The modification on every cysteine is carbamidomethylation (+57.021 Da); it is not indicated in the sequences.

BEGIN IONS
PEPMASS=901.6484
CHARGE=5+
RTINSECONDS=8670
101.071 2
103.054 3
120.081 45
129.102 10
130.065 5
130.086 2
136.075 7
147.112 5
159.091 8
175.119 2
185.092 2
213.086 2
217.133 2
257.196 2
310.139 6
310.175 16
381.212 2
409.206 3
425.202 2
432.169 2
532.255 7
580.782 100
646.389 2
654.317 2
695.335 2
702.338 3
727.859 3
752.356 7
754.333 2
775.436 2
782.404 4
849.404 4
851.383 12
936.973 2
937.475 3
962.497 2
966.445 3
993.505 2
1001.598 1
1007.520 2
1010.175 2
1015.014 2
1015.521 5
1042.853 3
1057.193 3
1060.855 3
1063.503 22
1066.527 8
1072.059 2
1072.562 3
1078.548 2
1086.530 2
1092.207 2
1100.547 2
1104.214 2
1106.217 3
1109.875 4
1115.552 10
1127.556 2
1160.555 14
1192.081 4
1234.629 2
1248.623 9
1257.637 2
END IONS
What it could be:
* KKFLEELLTTQCDRFSQEEIKNMWAAFPPDVGGNVDYK (confidence 90%)
Modifications: only the fixed ones | Molecular formula: C202H307N51O62S2 | Error: +3.9 ppm | Bonds covered: 17 of 37 | Protein's organism: Homo sapiens | Stretches of unproven order: F3-E5, T9-E18, K21-A25, D30-V31, G33-V35
Peak labels: 101.071: imm(Q) | 120.081: imm(F) | 129.102: b2++ | 130.086: y1-NH3+ | 136.075: imm(Y) | 147.112: y1+ | 159.091: imm(W) | 185.092: int. PD-CO | 213.086: int. PD | 257.196: b2+ | 310.139: int. PPD | 310.175: y2+ | 409.206: int. PPDV | 425.202: y3+ | 432.169: int. NMW | 532.255: y10++ | 580.782: y11++ | 646.389: b5+ | 654.317: y12++ | 695.335: y6+ | 752.356: y7+ | 775.436: b6+ | 966.445: y9+ | 1001.598: b8+ | 1042.853: b25+++ | 1063.503: y10+ | 1066.527: b26+++ | 1115.552: b27+++ | 1127.556: b18++ | 1160.555: y11+ | 1192.081: b19++ | 1248.623: b20++

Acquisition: The sample is from Homo sapiens. Protein cleavage by trypsin. Peptides were fragmented with HCD.